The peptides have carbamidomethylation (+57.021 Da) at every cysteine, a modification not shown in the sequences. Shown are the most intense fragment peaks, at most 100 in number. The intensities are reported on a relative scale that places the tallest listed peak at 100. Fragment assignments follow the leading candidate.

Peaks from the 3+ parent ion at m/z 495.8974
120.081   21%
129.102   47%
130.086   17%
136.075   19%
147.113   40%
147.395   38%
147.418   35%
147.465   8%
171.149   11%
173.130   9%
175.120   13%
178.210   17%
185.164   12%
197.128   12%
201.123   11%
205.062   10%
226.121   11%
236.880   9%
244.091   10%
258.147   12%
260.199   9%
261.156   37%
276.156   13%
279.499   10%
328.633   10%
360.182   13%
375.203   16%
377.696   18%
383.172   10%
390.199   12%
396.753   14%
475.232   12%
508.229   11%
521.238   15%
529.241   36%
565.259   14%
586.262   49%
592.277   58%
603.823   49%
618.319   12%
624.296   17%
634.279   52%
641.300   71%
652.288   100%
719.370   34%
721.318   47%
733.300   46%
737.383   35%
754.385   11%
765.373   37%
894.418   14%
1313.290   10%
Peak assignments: y1 +K 147.113; y2 +N 261.156; y3 +E 390.199; y4 +M 521.238; y5 +A 592.277; y6 +E 721.318; b4 508.229; b5 +G 565.259; b6 +S 652.288; b7 +L 765.373; b8 +E 894.418; y1-H2O 129.102; y1-NH3 130.086; b6-H2O 634.279; a6 624.296; int(GSL) 258.147; Y immonium 136.075
Interpretation: YRGMGSLEAMENK
Conf.: near certain
Calculated mass: 1484.6752 Da
Error: -3.2 ppm
Intensity explained: 44%
Bonds covered: 9 of 12
Neutral mass: 1484.670 Da
Order taken from the database: Y1-M4

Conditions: Organisms in this study: Spodoptera frugiperda and Trichoplusia ni. Experimental condition: strain: High Five; material: cells; extract: tryptic peptides, high pH reversed-phase prefractionated; method: MaxQuant Andromeda peak list, HCD FTMS. Proteolytic enzyme: trypsin. Fragment m/z values are singly charged equivalents where a charge could be assigned, and as recorded otherwise.